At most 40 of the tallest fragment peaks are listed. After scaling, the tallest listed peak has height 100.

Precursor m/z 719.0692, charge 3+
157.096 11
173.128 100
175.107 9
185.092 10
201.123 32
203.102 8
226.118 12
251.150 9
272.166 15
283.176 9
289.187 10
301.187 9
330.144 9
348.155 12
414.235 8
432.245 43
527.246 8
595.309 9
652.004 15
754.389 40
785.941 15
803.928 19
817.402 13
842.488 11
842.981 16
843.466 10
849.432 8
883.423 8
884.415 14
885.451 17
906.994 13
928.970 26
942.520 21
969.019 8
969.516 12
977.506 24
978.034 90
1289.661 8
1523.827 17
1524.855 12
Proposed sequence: TVAAELAIFRVFNKYPTSK
Estimated confidence: 90%
PTMs: none
Molecular formula: C101H159N25O27
Theoretical neutral mass: 2154.1837 Da
Taxon: Mus musculus
Precursor neutral mass: 2154.186 Da
Residues whose order the peaks leave open: T1-V2, A7-K14, P16-K19
Annotation: a2 (173.13), b2 (201.12), y4-18 (414.24), y4 (432.25), y5 (595.31), y13^2 (785.94), y14^2 (842.49), y15^2 (906.99), y16^2 (942.52), y17-17^2 (969.52), y17^2 (978.03)

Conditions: The sample comes from Mus musculus. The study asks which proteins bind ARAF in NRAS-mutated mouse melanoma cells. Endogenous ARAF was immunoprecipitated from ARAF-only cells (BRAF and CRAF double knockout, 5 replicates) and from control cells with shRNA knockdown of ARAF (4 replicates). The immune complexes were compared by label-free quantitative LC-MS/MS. Conditions of this sample: strain: NRAS-mutated mouse melanoma cells; material: cultured melanoma cells; medium: HAM F-12 with 10% fetal bovine serum; extract: anti-ARAF immunoprecipitation, on-bead tryptic digest. Cleavage enzyme: trypsin. Fragmentation by HCD; spectra measured on Q Exactive HF-X.